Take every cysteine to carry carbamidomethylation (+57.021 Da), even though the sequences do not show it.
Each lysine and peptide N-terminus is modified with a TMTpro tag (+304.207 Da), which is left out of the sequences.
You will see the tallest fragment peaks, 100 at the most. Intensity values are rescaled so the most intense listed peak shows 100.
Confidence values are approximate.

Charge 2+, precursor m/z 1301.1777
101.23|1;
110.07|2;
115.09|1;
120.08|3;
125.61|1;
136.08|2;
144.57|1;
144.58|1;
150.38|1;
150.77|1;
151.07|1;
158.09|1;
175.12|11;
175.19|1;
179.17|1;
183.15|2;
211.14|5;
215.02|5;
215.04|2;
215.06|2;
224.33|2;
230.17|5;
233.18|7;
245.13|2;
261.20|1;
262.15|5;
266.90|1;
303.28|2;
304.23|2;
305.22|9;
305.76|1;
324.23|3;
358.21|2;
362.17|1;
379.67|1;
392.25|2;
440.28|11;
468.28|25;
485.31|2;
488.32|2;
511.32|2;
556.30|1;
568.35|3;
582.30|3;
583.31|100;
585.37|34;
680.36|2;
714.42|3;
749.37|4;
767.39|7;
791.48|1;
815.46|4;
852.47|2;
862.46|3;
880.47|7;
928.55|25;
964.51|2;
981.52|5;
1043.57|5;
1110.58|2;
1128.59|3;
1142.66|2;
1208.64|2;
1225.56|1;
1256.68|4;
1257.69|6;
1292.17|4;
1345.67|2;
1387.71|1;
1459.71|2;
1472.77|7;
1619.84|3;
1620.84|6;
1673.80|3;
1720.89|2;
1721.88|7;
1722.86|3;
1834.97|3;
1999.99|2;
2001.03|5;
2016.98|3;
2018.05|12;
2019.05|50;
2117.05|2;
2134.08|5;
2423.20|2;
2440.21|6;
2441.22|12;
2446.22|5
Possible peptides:
  YDPSLTFSEN[+0.9840]VDLTEPIISR: 0.40
  YDPSLTFSENVDLTEPIISR as its M+1 isotope: 0.35
  something else: 0.25
Assigned peaks, assuming the first:
175.12 y1
262.15 y2
488.32 y4
585.37 y5
714.42 y6
815.46 y7
928.55 y8
1043.57 y9
1142.66 y10
1257.69 y11
1620.84 y14
1721.88 y15
1834.97 y16
2019.05 y18
2134.08 y19
468.28 b1
583.31 b2
680.36 b3
767.39 b4
880.47 b5
981.52 b6
1128.59 b7
1459.71 b10
1673.80 b12
2016.98 b15
158.09 y1-NH3
245.13 y2-NH3
358.21 y3-NH3
568.35 y5-NH3
2001.03 y18-H2O
2117.05 y19-NH3
749.37 b4-H2O
862.46 b5-H2O
1110.58 b7-H2O
440.28 a1
1292.17 parent-H2O++
183.15 internal-PI-CO
211.14 internal-PI
324.23 internal-PII
120.08 imm(F)
136.08 imm(Y)
305.22 intact tag

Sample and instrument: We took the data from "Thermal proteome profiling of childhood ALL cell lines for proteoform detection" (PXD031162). Taxonomy: Homo sapiens. Experimental condition: material: cells; health: childhood B cell precursor acute lymphoblastic leukemia; extract: soluble protein after heat treatment; fraction: 55. Protease for the digest: trypsin. MS instrument: Q Exactive HF | fragmentation: HCD.